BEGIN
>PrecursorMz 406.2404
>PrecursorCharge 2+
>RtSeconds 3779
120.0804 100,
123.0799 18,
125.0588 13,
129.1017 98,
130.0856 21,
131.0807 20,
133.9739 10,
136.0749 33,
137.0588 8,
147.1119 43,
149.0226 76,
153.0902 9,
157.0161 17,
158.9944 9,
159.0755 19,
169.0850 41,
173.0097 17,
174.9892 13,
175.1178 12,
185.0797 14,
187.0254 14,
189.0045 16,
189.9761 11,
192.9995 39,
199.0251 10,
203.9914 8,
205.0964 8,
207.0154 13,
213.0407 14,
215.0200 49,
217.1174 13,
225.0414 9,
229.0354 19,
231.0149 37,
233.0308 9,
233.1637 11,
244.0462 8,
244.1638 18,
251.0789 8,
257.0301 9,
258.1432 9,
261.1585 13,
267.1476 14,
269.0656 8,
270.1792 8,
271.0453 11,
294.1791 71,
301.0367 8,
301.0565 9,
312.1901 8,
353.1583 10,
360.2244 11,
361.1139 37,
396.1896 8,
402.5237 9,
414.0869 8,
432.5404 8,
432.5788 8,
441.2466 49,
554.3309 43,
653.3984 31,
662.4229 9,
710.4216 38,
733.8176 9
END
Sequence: TGVLFFK
Probability correct: 0.99
Other candidates: none in contention
Modifications: none
Monoisotopic mass: 810.4640 Da
Precursor mass error: +2.8 ppm
Matched intensity: 41%
Cleavages seen: 6 of 6
Neutral mass: 810.466 Da
Assignments:
- 147.1119: y1
- 294.1791: y2
- 441.2466: y3
- 554.3309: y4
- 653.3984: y5
- 710.4216: y6
- 159.0755: b2
- 258.1432: b3
- 129.1017: y1-H2O
- 130.0856: y1-NH3
- 131.0807: a2
- 270.1792: internal GVL
- 360.2244: internal VLF
- 120.0804: imm F

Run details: Biological source: Saccharomyces cerevisiae. Immunopurified OST complexes (Ost4-1D4 tag) digested by FASP with trypsin; for site occupancy, peptides deglycosylated with EndoH; C18 ZipTip desalting; nanoLC C18 on Q Exactive, HCD data-dependent MS/MS (400–2000 m/z for occupancy, 800–2000 m/z for glycoprofiling). The sample: strain: BY4742 derivative; material: purified oligosaccharyltransferase complex; genotype: OST3 complex only (ost6 deletion, OST3 overexpression, OST4-1D4 tag); extract: tryptic peptides, EndoH deglycosylated. Peptides were generated by digestion with trypsin. Which instrument and fragmentation? Q Exactive and HCD.